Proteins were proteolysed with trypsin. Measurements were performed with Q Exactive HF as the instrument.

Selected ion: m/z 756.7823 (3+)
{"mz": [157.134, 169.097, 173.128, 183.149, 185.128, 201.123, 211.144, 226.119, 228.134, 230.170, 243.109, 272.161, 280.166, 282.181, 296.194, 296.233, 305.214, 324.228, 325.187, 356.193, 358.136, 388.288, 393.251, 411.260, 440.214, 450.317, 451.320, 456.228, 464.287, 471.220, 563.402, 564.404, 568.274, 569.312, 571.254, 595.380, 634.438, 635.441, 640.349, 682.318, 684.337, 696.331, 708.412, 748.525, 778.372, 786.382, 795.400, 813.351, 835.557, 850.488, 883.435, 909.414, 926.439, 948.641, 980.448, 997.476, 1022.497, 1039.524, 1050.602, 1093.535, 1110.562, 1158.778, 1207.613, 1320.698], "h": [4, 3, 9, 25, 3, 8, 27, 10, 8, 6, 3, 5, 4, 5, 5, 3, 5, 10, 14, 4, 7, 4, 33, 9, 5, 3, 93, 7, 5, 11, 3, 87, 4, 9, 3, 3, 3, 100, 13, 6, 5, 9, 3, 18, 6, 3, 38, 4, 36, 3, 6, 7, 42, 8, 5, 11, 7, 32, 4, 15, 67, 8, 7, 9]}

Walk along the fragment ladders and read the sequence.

Precursor: m/z 756.7823; charge: 3+; neutral mass: 2267.325 Da.

y ions: C-terminus first, starting mass water plus a proton (19.018):
y1 451.320: +432.302 = K(+304.21)
y2 564.404: +113.084 = L/I
y3 635.441: +71.037 = A
y4 748.525: +113.084 = L/I
y5 835.557: +87.032 = S
y6 948.641: +113.084 = L/I
y8 1158.778: +210.137 = maybe L/I + P; order not shown
Intact peptide (MH+) less the final y ion: 1109.55 = a stretch of undetermined residues

In the b series, reading runs from the N-terminus and begins at a proton (1.007):
b2 228.134: +227.127 = maybe A + R, or L/I + N, or Q + V; order not shown
b3 356.193: +128.059 = Q
b4 471.220: +115.027 = D
b5 568.274: +97.054 = P
b6 696.331: +128.057 = Q
b7 795.400: +99.069 = V
b8 926.439: +131.039 = M
b9 1039.524: +113.085 = L/I
b10 1110.562: +71.038 = A
b11 1207.613: +97.051 = P
b12 1320.698: +113.085 = L/I

Combined: <gap 227.127>QDPQVMLAPLLSLALK[TMTpro]. These steps give only the mass of each gap. L = Leu or Ile.

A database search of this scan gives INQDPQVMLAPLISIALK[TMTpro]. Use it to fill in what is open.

The gap of 227.127 is IN, calculated 227.127.
Peptide mass: 2267.325 Da (calculated).

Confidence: high, 99%
Labelled peaks:
451.320: y1
564.404: y2
635.441: y3
748.525: y4
835.557: y5
948.641: y6
1158.778: y8
228.134: b2
356.193: b3
471.220: b4
568.274: b5
696.331: b6
795.400: b7
926.439: b8
1039.524: b9
1110.562: b10
1207.613: b11
1320.698: b12
778.372: b7-17
909.414: b8-17
1022.497: b9-17
1093.535: b10-17
157.134: internal LA-28
169.097: internal AP
173.128: internal IS-28
183.149: internal PL-28
185.128: internal LA
201.123: internal IS
211.144: internal PL
226.119: internal PQ
243.109: internal NQ
272.161: internal SIA
282.181: internal LAP
324.228: internal PLI
325.187: internal PQV
358.136: internal NQD
411.260: internal PLIS
440.214: internal DPQV
456.228: internal PQVM
569.312: internal PQVML
595.380: internal PLISIA
640.349: internal PQVMLA
305.214: intact tag